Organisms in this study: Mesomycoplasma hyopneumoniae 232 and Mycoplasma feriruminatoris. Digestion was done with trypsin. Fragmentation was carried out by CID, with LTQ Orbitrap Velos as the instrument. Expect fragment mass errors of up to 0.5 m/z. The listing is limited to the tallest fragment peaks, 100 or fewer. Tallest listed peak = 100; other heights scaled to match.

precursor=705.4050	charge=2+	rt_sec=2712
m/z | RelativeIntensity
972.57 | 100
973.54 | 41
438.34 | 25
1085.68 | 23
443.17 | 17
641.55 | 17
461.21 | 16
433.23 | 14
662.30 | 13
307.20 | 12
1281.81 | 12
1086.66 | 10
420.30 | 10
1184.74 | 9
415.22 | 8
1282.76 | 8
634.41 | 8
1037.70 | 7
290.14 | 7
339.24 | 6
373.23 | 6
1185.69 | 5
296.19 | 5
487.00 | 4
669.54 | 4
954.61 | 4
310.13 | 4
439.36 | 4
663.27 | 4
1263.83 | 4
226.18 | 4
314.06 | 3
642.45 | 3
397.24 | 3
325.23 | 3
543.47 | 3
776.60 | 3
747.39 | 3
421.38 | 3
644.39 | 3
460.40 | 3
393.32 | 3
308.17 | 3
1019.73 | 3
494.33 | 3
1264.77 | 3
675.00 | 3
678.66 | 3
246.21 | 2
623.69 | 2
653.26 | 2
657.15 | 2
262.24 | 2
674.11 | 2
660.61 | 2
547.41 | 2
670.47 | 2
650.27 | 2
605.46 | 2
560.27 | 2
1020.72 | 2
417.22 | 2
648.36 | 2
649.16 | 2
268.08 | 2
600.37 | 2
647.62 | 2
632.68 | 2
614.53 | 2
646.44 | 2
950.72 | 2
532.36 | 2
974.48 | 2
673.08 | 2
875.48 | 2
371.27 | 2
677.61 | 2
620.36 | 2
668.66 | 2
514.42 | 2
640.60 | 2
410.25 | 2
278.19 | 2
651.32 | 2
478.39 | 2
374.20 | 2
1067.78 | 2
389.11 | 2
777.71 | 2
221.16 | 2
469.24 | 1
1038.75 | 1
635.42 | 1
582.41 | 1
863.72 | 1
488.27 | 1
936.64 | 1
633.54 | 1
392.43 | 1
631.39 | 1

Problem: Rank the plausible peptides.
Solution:
1. KPVIPQISSSPEK (confident, 99%)

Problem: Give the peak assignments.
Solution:
m/z 226.18: b2
m/z 307.20: b3-H2O
m/z 325.23: b3
m/z 373.23: y3
m/z 374.20: y3 13C
m/z 420.30: b4-H2O
m/z 438.34: b4
m/z 439.36: b4 13C
m/z 460.40: y4
m/z 487.00: y9++
m/z 543.47: y10++
m/z 547.41: y5
m/z 634.41: y6
m/z 635.42: y6 13C
m/z 641.55: y12++
m/z 747.39: y7
m/z 776.60: b7
m/z 777.71: b7 13C
m/z 954.61: y9-H2O
m/z 972.57: y9
m/z 973.54: y9 13C
m/z 1019.73: b10-H2O
m/z 1037.70: b10
m/z 1038.75: b10 13C
m/z 1085.68: y10
m/z 1086.66: y10 13C
m/z 1184.74: y11
m/z 1185.69: y11 13C
m/z 1281.81: y12
m/z 1282.76: y12 13C

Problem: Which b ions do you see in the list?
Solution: b2, b3, b4, b7 and b10.